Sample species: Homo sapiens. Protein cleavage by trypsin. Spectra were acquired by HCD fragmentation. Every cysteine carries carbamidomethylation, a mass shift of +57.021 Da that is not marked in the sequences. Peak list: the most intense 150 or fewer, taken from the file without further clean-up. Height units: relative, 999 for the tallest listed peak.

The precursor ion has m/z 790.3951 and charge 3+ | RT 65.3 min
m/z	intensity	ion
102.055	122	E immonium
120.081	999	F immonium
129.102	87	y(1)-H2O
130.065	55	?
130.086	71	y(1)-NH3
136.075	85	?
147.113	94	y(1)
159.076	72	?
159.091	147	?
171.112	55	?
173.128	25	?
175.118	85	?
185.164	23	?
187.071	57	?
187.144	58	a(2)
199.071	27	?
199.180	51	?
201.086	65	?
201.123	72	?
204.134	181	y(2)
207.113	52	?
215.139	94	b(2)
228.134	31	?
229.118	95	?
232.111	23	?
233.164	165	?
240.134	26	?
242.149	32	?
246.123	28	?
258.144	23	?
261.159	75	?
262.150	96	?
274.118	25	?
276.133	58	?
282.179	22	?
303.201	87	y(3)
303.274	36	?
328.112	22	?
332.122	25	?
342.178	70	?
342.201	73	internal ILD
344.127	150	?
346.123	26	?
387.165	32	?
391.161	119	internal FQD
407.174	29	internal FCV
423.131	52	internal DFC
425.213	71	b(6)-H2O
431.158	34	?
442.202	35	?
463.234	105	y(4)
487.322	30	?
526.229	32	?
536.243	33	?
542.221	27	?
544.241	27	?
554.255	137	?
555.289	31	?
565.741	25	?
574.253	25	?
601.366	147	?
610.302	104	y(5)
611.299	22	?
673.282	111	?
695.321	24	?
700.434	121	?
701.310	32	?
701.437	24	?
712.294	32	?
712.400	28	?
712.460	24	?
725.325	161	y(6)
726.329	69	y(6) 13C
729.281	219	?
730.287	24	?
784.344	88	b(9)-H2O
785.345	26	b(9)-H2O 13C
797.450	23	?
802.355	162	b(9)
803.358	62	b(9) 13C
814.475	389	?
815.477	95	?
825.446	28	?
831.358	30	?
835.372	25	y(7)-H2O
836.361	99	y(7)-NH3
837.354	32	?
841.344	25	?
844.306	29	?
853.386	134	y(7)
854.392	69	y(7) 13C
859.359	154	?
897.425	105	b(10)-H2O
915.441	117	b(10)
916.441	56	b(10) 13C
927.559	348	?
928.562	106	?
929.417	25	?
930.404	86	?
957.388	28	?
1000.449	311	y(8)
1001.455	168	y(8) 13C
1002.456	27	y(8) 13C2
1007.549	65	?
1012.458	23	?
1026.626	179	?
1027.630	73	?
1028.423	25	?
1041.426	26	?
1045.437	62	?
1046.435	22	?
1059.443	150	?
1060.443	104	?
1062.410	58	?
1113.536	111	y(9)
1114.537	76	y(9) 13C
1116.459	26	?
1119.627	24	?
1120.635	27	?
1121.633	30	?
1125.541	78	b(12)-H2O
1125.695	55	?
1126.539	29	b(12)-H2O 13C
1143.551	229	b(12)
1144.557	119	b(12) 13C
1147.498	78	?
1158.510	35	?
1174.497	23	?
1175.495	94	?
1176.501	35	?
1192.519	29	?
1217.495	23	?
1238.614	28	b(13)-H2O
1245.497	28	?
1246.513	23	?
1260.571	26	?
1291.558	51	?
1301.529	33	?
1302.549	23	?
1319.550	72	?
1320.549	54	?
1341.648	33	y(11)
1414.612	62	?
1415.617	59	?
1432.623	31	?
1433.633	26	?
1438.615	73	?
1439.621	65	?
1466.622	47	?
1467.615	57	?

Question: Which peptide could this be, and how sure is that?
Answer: LTGGGGTEEILDIIFQDFCVGK (0.99)